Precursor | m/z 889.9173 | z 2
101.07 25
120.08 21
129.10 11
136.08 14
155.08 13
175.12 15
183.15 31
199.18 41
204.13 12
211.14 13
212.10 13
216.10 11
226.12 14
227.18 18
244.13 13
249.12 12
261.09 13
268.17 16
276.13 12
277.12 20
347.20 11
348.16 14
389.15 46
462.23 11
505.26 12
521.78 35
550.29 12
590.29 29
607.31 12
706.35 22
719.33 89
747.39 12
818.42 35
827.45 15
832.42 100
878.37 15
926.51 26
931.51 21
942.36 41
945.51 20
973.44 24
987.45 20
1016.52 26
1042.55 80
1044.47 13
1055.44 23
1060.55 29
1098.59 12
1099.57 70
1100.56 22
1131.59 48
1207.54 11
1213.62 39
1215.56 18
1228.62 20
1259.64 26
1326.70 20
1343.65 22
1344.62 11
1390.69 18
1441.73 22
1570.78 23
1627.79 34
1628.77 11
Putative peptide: MEQMQAEIAELTAEGK
Confidence: secure
Mods: none
Chemical formula: C73H123N19O28S2
Mass error: -1.5 ppm
Cleavages seen: 10 of 15
Order not shown by the fragments: M1-E2, E10-L11, T12-E14, G15-K16
Fragment ions:
- y2, 204.13
- y5, 505.26
- y7, 747.39
- y8, 818.42
- y9, 931.51
- y10, 1060.55
- y11, 1131.59
- y12, 1259.64
- y13, 1390.69
- b2, 261.09
- b3, 389.15
- y1-H2O, 129.10
- y10-H2O++, 521.78
- Imm-Q, 101.07
Further peaks fit a co-eluting peptide: LIGATAHYVTADLDEGPIIEQDTAR [z=3] - y1 175.12, b2 227.18, y3 347.20, y4 462.23, y5 590.29, y6 719.33, b8 827.45, y7 832.42, b9 926.51, y9 1042.55, b11 1098.59, y10 1099.57, b12 1213.62, y11 1228.62, b13 1326.70, y12 1343.65, b14 1441.73, b15 1570.78, b16 1627.79

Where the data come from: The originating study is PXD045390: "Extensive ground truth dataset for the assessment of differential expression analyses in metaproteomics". Protein digestion was performed with trypsin. For these measurements the instrument was Orbitrap Exploris 480 and fragmentation was done by HCD.